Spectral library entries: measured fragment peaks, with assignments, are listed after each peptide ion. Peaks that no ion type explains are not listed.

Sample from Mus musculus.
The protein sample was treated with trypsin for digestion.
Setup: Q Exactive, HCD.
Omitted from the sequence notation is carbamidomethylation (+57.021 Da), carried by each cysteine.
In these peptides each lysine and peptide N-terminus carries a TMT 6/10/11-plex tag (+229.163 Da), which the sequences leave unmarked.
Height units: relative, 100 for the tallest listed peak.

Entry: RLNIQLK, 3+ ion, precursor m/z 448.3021
m_z = 101.071; abundance = 24.11; id = imm(Q)
m_z = 193.639; abundance = 14.90; id = b1 2+
m_z = 230.170; abundance = 100.00; id = tag ion
m_z = 307.202; abundance = 18.12; id = b3 2+
m_z = 376.275; abundance = 95.57; id = y1
m_z = 427.773; abundance = 37.32; id = b5 2+
m_z = 482.328; abundance = 19.46; id = b2-NH3
m_z = 489.359; abundance = 71.64; id = y2
m_z = 596.371; abundance = 71.98; id = b3-NH3
m_z = 600.391; abundance = 32.14; id = y3-NH3
m_z = 617.417; abundance = 22.43; id = y3
m_z = 709.453; abundance = 16.37; id = b4-NH3
m_z = 837.510; abundance = 13.97; id = b5-NH3
m_z = 854.539; abundance = 12.93; id = b5
Posterior probability: 99%

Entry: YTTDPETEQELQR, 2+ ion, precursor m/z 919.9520
m_z = 175.119; abundance = 24.83; id = y1
m_z = 230.170; abundance = 56.05; id = tag ion
m_z = 258.107; abundance = 4.46; id = internal-EQ
m_z = 365.238; abundance = 14.05; id = a1
m_z = 393.233; abundance = 20.29; id = b1
m_z = 416.261; abundance = 8.90; id = y3
m_z = 466.285; abundance = 4.46; id = a2
m_z = 494.280; abundance = 7.14; id = b2
m_z = 673.363; abundance = 10.64; id = y5
m_z = 710.354; abundance = 73.93; id = b4
m_z = 903.453; abundance = 9.71; id = y7
m_z = 936.449; abundance = 8.12; id = b6
m_z = 1129.545; abundance = 100.00; id = y9
m_z = 1166.538; abundance = 6.37; id = b8
m_z = 1345.613; abundance = 4.90; id = y11
m_z = 1446.663; abundance = 7.63; id = y12
Posterior probability: 99%

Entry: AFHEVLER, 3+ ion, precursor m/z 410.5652
m_z = 102.055; abundance = 10.47; id = imm(E)
m_z = 110.071; abundance = 100.00; id = imm(H)
m_z = 112.087; abundance = 2.79; id = imm(R-NH3)
m_z = 120.081; abundance = 12.76; id = imm(F)
m_z = 158.092; abundance = 5.48; id = y1-NH3
m_z = 175.119; abundance = 27.05; id = y1
m_z = 201.123; abundance = 3.30; id = internal-EV-CO
m_z = 215.139; abundance = 2.36; id = internal-LE-CO
m_z = 229.118; abundance = 2.55; id = internal-EV
m_z = 230.170; abundance = 23.50; id = tag ion
m_z = 243.134; abundance = 2.82; id = internal-LE
m_z = 273.212; abundance = 7.12; id = a1
m_z = 287.135; abundance = 4.33; id = y2-NH3
m_z = 293.170; abundance = 6.74; id = b3 2+
m_z = 301.207; abundance = 23.22; id = b1
m_z = 304.161; abundance = 3.70; id = y2
m_z = 357.691; abundance = 3.81; id = b4 2+
m_z = 400.218; abundance = 2.55; id = y3-NH3
m_z = 417.245; abundance = 7.19; id = y3
m_z = 420.280; abundance = 9.78; id = a2
m_z = 448.275; abundance = 31.49; id = b2
m_z = 516.313; abundance = 8.84; id = y4
m_z = 585.334; abundance = 5.26; id = b3
m_z = 645.355; abundance = 6.85; id = y5
Posterior probability: 99%

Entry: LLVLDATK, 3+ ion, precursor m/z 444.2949
m_z = 145.097; abundance = 3.26; id = internal-AT-CO
m_z = 159.076; abundance = 9.65; id = internal-DA-CO
m_z = 173.092; abundance = 2.72; id = internal-AT
m_z = 187.071; abundance = 2.97; id = internal-DA
m_z = 201.123; abundance = 2.22; id = internal-LD-CO
m_z = 229.118; abundance = 9.89; id = internal-LD
m_z = 230.170; abundance = 37.99; id = tag ion
m_z = 265.678; abundance = 2.51; id = y3-H2O 2+
m_z = 315.259; abundance = 13.62; id = a1
m_z = 323.190; abundance = 1.96; id = y4-H2O 2+
m_z = 343.254; abundance = 48.00; id = b1
m_z = 376.275; abundance = 56.25; id = y1
m_z = 428.342; abundance = 8.94; id = a2
m_z = 456.337; abundance = 100.00; id = b2
m_z = 459.314; abundance = 4.78; id = y2-H2O
m_z = 477.323; abundance = 41.58; id = y2
m_z = 527.411; abundance = 10.19; id = a3
m_z = 530.349; abundance = 10.16; id = y3-H2O
m_z = 548.359; abundance = 19.71; id = y3
m_z = 555.406; abundance = 76.42; id = b3
m_z = 645.376; abundance = 9.55; id = y4-H2O
m_z = 663.386; abundance = 15.65; id = y4
m_z = 668.490; abundance = 8.32; id = b4
m_z = 783.516; abundance = 22.34; id = b5
Posterior probability: 99%